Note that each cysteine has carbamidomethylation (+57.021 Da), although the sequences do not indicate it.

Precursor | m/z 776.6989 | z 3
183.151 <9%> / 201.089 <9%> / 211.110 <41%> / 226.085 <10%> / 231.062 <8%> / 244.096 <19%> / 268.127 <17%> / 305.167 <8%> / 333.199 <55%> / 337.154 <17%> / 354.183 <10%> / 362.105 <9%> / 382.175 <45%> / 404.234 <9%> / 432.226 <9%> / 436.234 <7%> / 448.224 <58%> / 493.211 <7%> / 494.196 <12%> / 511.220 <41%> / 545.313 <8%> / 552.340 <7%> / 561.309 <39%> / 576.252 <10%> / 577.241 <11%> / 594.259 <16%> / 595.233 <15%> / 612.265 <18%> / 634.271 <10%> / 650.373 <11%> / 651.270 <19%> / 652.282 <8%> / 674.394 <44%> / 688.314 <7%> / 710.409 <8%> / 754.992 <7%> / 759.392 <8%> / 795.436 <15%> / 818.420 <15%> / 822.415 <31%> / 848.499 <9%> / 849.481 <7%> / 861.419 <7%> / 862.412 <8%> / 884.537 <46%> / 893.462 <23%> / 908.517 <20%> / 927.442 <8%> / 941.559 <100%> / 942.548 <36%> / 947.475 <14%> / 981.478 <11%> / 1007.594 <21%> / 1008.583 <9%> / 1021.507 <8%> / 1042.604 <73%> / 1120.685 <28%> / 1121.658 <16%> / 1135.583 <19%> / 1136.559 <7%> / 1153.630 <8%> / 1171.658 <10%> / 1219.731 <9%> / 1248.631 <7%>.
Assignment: DDMLDVETDAYIHCVSAFVK
P(correct): 60%
Competing matches: anything else (40%)
Neutral mass: 2327.075 Da
Fragment matches:
947.475,y8
927.442,y16²⁺
231.062,b2
362.105,b3
861.419,y15-NH3²⁺

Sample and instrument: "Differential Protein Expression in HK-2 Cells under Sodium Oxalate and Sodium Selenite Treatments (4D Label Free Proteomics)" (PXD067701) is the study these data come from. The sample under study is from Homo sapiens. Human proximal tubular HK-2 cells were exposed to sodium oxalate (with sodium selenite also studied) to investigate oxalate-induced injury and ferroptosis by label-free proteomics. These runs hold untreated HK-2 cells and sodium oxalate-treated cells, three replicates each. Enzymatic digestion was performed using trypsin. These are HCD spectra acquired on Q Exactive.